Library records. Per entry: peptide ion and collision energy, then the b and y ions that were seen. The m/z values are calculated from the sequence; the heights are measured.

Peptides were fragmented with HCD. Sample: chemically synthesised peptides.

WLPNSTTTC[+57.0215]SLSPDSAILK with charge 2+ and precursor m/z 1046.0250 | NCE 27
pic 896.44 / 100 y17++
pic 830.46 / 11 y8
pic 743.43 / 9 y7
pic 1791.88 / 7 y17
pic 1190.61 / 6 y11
pic 1392.70 / 6 y13
pic 1030.58 / 5 y10
pic 1291.66 / 5 y12
pic 260.20 / 4 y2
pic 952.99 / 4 y18++
pic 1493.75 / 4 y14
pic 300.17 / 3 b2
pic 531.35 / 3 y5
pic 1580.78 / 3 y15
pic 373.28 / 2 y3
pic 943.55 / 2 y9
pic 147.11 / 1 y1

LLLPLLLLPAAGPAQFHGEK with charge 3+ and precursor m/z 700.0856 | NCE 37
pic 227.18 / 100 b2
pic 1209.60 / 65 y12
pic 437.31 / 57 b4
pic 550.40 / 26 b5
pic 970.47 / 26 y9
pic 605.30 / 24 y12++
pic 913.45 / 21 y8
pic 340.26 / 18 b3
pic 1041.51 / 18 y10
pic 470.24 / 12 y4
pic 663.48 / 12 b6
pic 1112.55 / 12 y11
pic 457.23 / 11 y8++
pic 617.30 / 11 y5
pic 333.18 / 10 y3
pic 816.40 / 10 y7
pic 661.85 / 8 y13++
pic 485.74 / 7 y9++
pic 1322.69 / 7 y13
pic 147.11 / 6 y1
pic 521.26 / 6 y10++

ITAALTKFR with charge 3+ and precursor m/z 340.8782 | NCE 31
pic 551.33 / 100 y4
pic 735.45 / 78 y6
pic 664.41 / 51 y5
pic 368.23 / 33 y6++
pic 450.28 / 31 y3
pic 332.71 / 23 y5++
pic 403.75 / 23 y7++
pic 175.12 / 22 y1
pic 322.19 / 17 y2
pic 454.27 / 14 y8++
pic 276.17 / 11 y4++
pic 806.49 / 10 y7
pic 215.14 / 6 b2
pic 357.21 / 4 b4
pic 286.18 / 3 b3

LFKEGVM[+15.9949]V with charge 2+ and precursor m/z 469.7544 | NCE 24
pic 678.35 / 100 y6
pic 825.42 / 64 y7
pic 411.21 / 34 b7++
pic 261.16 / 30 b2
pic 674.39 / 23 b6
pic 265.12 / 22 y2
pic 821.42 / 16 b7
pic 118.09 / 10 y1
pic 550.25 / 5 y5
pic 413.21 / 3 y7++
pic 518.30 / 3 b4
pic 364.19 / 2 y3
pic 389.25 / 2 b3
pic 421.21 / 2 y4
pic 575.32 / 2 b5
pic 337.70 / 1 b6++

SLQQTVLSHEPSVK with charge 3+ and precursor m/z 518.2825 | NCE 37
pic 430.27 / 100 y4
pic 201.12 / 43 b2
pic 783.40 / 41 y7
pic 896.48 / 32 y8
pic 147.11 / 28 y1
pic 448.75 / 22 y8++
pic 392.20 / 18 y7++
pic 696.37 / 18 y6
pic 559.31 / 16 y5
pic 348.69 / 14 y6++
pic 246.18 / 12 y2
pic 1096.60 / 12 y10
pic 995.55 / 10 y9
pic 548.80 / 9 y10++
pic 329.18 / 8 b3
pic 333.21 / 8 y3
pic 498.28 / 8 y9++
pic 457.24 / 2 b4
pic 612.83 / 2 y11++
pic 676.86 / 2 y12++

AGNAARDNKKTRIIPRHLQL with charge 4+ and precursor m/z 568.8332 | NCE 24
pic 536.31 / 100 b15+++
pic 539.67 / 55 y13+++
pic 714.41 / 55 b19+++
pic 734.43 / 55 y19+++
pic 715.42 / 50 y18+++
pic 653.73 / 30 y16+++
pic 656.31 / 30 b7
pic 671.72 / 25 b18+++
pic 132.10 / 15 y1
pic 687.94 / 15 y11++
pic 677.41 / 12 y17+++
pic 129.07 / 8 b2
pic 634.03 / 8 b17+++
pic 243.11 / 5 b3
pic 260.16 / 5 y2
pic 314.15 / 5 b4
pic 449.73 / 5 b9++
pic 501.66 / 5 y12+++
pic 503.96 / 5 b14+++
pic 513.78 / 5 b10++
pic 588.34 / 5 b16+++
pic 623.89 / 5 y10++
pic 630.05 / 5 y15+++

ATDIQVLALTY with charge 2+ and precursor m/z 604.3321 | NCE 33
pic 283.13 / 100 y2
pic 182.08 / 91 y1
pic 812.45 / 30 b8
pic 288.12 / 28 b3
pic 628.33 / 24 b6
pic 741.41 / 22 b7
pic 401.20 / 13 b4
pic 529.26 / 13 b5
pic 173.09 / 12 b2
pic 396.21 / 6 y3
pic 925.54 / 5 b9
pic 580.33 / 3 y5

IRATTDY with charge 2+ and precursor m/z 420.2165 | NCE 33
pic 658.35 / 100 b6
pic 182.08 / 62 y1
pic 543.32 / 14 b5
pic 442.28 / 12 b4
pic 297.11 / 10 y2
pic 270.19 / 8 b2
pic 341.23 / 3 b3
pic 726.34 / 3 y6

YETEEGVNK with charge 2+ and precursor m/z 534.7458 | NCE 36
pic 776.38 / 100 y7
pic 261.16 / 76 y2
pic 293.11 / 46 b2
pic 417.25 / 42 y4
pic 546.29 / 37 y5
pic 905.42 / 27 y8
pic 675.33 / 22 y6
pic 147.11 / 15 y1
pic 360.22 / 11 y3
pic 394.16 / 4 b3

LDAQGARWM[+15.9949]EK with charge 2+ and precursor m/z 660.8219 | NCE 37
pic 229.12 / 100 b2
pic 893.43 / 41 y7
pic 147.11 / 28 y1
pic 546.77 / 25 y9++
pic 300.16 / 21 b3
pic 276.16 / 13 y2
pic 712.37 / 13 b7
pic 604.28 / 12 y10++
pic 1021.49 / 9 y8
pic 1092.53 / 9 y9
pic 1207.55 / 8 y10
pic 511.25 / 7 y8++
pic 423.19 / 6 y3
pic 609.27 / 6 y4
pic 836.41 / 6 y6
pic 898.45 / 5 b8
pic 428.21 / 3 b4
pic 447.22 / 3 y7++
pic 1045.49 / 3 b9
pic 1174.53 / 2 b10

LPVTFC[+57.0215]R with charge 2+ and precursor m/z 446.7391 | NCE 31
pic 583.27 / 100 y4
pic 682.33 / 67 y5
pic 390.20 / 65 y6++
pic 779.39 / 38 y6
pic 211.14 / 13 b2
pic 482.22 / 13 y3
pic 175.12 / 3 y1
pic 310.21 / 2 b3
pic 335.15 / 2 y2

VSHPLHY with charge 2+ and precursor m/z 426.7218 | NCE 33
pic 319.14 / 100 y2
pic 182.08 / 93 y1
pic 529.28 / 87 y4
pic 333.67 / 31 y5++
pic 324.17 / 21 b3
pic 377.19 / 19 y6++
pic 432.22 / 16 y3
pic 187.11 / 11 b2
pic 534.30 / 9 b5
pic 753.37 / 8 y6
pic 671.36 / 7 b6
pic 336.18 / 4 b6++
pic 421.22 / 4 b4
pic 666.34 / 4 y5

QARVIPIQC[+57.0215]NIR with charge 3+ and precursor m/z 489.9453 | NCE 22
pic 333.21 / 100 b6++
pic 690.34 / 71 y5
pic 568.36 / 60 b5
pic 562.28 / 56 y4
pic 450.74 / 32 y7++
pic 778.49 / 23 b7
pic 284.68 / 15 b5++
pic 453.78 / 15 b8++
pic 345.67 / 13 y5++
pic 900.47 / 13 y7
pic 389.75 / 11 b7++
pic 402.25 / 8 y3
pic 455.27 / 8 b4
pic 803.42 / 8 y6
pic 175.12 / 6 y1
pic 906.55 / 3 b8
pic 228.14 / 2 b4++